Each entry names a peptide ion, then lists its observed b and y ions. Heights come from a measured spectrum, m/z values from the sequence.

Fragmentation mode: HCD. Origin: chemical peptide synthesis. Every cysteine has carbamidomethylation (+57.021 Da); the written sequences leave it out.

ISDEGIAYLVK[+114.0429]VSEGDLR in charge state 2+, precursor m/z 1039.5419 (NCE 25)
175.119	11	y1
201.123	3	b2
288.203	38	y2
316.150	5	b3
403.230	4	y3
445.193	9	b4
460.251	24	y4
502.214	35	b5
589.294	14	y5
615.298	27	b6
676.326	83	y6
686.336	26	b7
732.396	4	y12²⁺
775.394	57	y7
788.938	3	y13²⁺
817.449	15	y14²⁺
849.399	42	b8
881.970	9	y15²⁺
939.484	13	y16²⁺
962.483	32	b9
983.000	24	y17²⁺
1017.532	100	y8
1061.551	30	b10
1116.601	74	y9
1229.685	73	y10
1303.689	21	b11
1392.748	57	y11
1402.758	20	b12
1463.785	63	y12
1489.790	3	b13
1576.869	6	y13
1618.832	5	b14
1633.891	8	y14

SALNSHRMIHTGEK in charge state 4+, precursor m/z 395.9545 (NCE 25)
147.113	7	y1
159.076	22	b2
286.145	2	y5²⁺
333.177	5	y3
370.194	4	y9³⁺
399.205	6	y10³⁺
434.225	9	y4
437.219	28	y11³⁺
474.914	100	y12³⁺
478.902	2	b13³⁺
486.258	3	y8²⁺
498.593	26	y13³⁺
554.788	6	y9²⁺
571.283	6	y5
574.293	1	b10²⁺
598.304	29	y10²⁺
624.817	2	b11²⁺
655.325	49	y11²⁺
711.867	1	y12²⁺

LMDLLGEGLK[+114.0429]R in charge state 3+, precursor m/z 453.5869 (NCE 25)
175.119	9	y1
245.132	18	b2
265.674	5	y3²⁺
294.185	10	y4²⁺
358.706	5	y5²⁺
360.159	36	b3
387.217	13	y6²⁺
417.257	23	y2
443.759	38	y7²⁺
473.243	15	b4
500.301	11	y8²⁺
530.341	11	y3
557.814	47	y9²⁺
586.327	4	b5
587.362	53	y4
623.335	37	y10²⁺
643.348	5	b6
716.405	21	y5
773.426	100	y6
829.412	2	b8
886.510	28	y7
999.595	1	y8

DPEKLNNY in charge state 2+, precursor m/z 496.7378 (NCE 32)
182.081	100	y1
213.087	21	b2
296.124	11	y2
342.130	27	b3
349.179	14	b6²⁺
439.224	27	y7²⁺
470.225	17	b4
583.309	29	b5
651.346	15	y5
697.352	48	b6
780.389	22	y6
811.394	15	b7

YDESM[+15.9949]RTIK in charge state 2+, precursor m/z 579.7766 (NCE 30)
147.113	59	y1
260.197	10	y2
279.098	62	b2
361.245	3	y3
376.210	13	y6²⁺
399.658	2	b6²⁺
408.140	14	b3
440.731	100	y7²⁺
450.182	14	b7²⁺
495.172	3	b4
498.245	45	y8²⁺
506.724	3	b8²⁺
517.346	9	y4
664.381	6	y5
751.413	32	y6
798.309	3	b6
880.456	36	y7
899.356	21	b7
995.483	32	y8
1012.440	43	b8